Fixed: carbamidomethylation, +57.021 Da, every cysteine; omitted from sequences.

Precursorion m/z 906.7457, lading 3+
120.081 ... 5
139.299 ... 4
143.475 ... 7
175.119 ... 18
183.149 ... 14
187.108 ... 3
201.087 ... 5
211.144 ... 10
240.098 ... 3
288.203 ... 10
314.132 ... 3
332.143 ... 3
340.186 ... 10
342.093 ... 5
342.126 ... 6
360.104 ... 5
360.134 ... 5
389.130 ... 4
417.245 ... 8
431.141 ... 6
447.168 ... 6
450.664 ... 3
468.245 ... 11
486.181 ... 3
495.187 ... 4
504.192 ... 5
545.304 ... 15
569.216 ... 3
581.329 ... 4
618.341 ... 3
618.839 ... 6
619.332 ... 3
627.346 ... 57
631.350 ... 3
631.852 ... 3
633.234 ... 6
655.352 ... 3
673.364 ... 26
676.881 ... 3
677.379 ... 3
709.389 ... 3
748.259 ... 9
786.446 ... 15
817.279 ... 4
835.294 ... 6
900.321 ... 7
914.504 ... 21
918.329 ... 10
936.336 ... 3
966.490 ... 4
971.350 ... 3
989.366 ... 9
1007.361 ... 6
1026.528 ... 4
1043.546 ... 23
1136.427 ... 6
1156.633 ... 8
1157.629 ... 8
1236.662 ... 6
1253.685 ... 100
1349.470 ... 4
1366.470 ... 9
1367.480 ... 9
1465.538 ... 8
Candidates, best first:
1) (+26)-M(ox)WSGEDSTAEDDVPLEQIQQEIR, 45%
2) (+26)-MW(ox)SGEDSTAEDDVPLEQIQQEIR, 35%
3) none of these, 20%
The fragments leave the site open.
Ion assignments, taking the likeliest candidate:
120.081 ... 5 (?)
139.299 ... 4 (?)
143.475 ... 7 (?)
175.119 ... 18 (y_1)
183.149 ... 14 (internal PL-CO)
187.108 ... 3 (?)
201.087 ... 5 (internal AE)
211.144 ... 10 (internal PL)
240.098 ... 3 (?)
288.203 ... 10 (y_2)
314.132 ... 3 (?)
332.143 ... 3 (a_2)
340.186 ... 10 (internal PLE)
342.093 ... 5 (internal EDD-H2O)
342.126 ... 6 (b_2-H2O)
360.104 ... 5 (internal EDD)
360.134 ... 5 (b_2)
389.130 ... 4 (internal SGED)
417.245 ... 8 (y_3)
431.141 ... 6 (internal AEDD)
447.168 ... 6 (b_3)
450.664 ... 3 (?)
468.245 ... 11 (internal PLEQ)
486.181 ... 3 (b_4-H2O)
495.187 ... 4 (?)
504.192 ... 5 (b_4)
545.304 ... 15 (y_4)
569.216 ... 3 (?)
581.329 ... 4 (internal PLEQI)
618.341 ... 3 (y_10-H2O^2)
618.839 ... 6 (y_10-NH3^2)
619.332 ... 3 (?)
627.346 ... 57 (y_10^2)
631.350 ... 3 (?)
631.852 ... 3 (?)
633.234 ... 6 (b_5)
655.352 ... 3 (y_5-H2O)
673.364 ... 26 (y_5)
676.881 ... 3 (y_11^2)
677.379 ... 3 (y_11^2 13C)
709.389 ... 3 (internal PLEQIQ)
748.259 ... 9 (b_6)
786.446 ... 15 (y_6)
817.279 ... 4 (b_7-H2O)
835.294 ... 6 (b_7)
900.321 ... 7 (?)
914.504 ... 21 (y_7)
918.329 ... 10 (b_8-H2O)
936.336 ... 3 (b_8)
966.490 ... 4 (?)
971.350 ... 3 (?)
989.366 ... 9 (b_9-H2O)
1007.361 ... 6 (?)
1026.528 ... 4 (y_8-NH3)
1043.546 ... 23 (y_8)
1136.427 ... 6 (b_10)
1156.633 ... 8 (y_9)
1157.629 ... 8 (y_9 13C)
1236.662 ... 6 (y_10-NH3)
1253.685 ... 100 (y_10)
1349.470 ... 4 (?)
1366.470 ... 9 (b_12)
1367.480 ... 9 (b_12 13C)
1465.538 ... 8 (b_13)

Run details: The sample analysed here came from Caenorhabditis elegans. Recorded for this sample: treatment: BS3 cross-linking; dose: 0.5 mM BS3; extract: in-gel trypsin digest of cross-linked bands. The proteins had been digested by trypsin. Analysis was carried out on Orbitrap Ascend.